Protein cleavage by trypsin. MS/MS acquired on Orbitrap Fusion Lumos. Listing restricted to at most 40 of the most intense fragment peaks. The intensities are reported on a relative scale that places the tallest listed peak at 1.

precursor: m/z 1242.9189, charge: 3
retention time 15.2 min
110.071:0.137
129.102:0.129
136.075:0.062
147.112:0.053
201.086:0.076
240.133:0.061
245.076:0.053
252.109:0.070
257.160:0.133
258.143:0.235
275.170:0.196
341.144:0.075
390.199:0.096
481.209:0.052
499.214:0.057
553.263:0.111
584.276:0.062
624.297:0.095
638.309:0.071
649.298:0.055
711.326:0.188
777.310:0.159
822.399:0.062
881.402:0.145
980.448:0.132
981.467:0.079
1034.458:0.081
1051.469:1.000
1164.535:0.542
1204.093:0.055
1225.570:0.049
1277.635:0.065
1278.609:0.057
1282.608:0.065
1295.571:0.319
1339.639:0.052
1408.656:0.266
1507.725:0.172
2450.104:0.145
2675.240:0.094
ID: KGTTSYNEVADELVAEFSAADNHILPNESAYDQK
Estimated probability: 0.90
Modifications: none; Share of listed intensity explained: 84%; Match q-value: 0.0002; Precursor neutral mass: 3725.735 Da
Assigned peaks:
110.071:0.137 (imm. H)
129.102:0.129 (y1-H2O)
136.075:0.062 (imm. Y)
147.112:0.053 (y1)
201.086:0.076 (int(AE))
240.133:0.061 (none)
245.076:0.053 (int(DE))
252.109:0.070 (int(NH))
257.160:0.133 (y2-H2O)
258.143:0.235 (y2-NH3)
275.170:0.196 (y2)
341.144:0.075 (int(PNE))
390.199:0.096 (y3)
481.209:0.052 (none)
499.214:0.057 (int(PNESA))
553.263:0.111 (y4)
584.276:0.062 (none)
624.297:0.095 (y5)
638.309:0.071 (b6)
649.298:0.055 (none)
711.326:0.188 (y6)
777.310:0.159 (none)
822.399:0.062 (y14(2+))
881.402:0.145 (b8)
980.448:0.132 (none)
981.467:0.079 (none)
1034.458:0.081 (b10-NH3)
1051.469:1.000 (y9)
1164.535:0.542 (y10)
1204.093:0.055 (none)
1225.570:0.049 (b23(2+))
1277.635:0.065 (y11)
1278.609:0.057 (none)
1282.608:0.065 (none)
1295.571:0.319 (b12)
1339.639:0.052 (none)
1408.656:0.266 (b13)
1507.725:0.172 (b14)
2450.104:0.145 (b23)
2675.240:0.094 (none)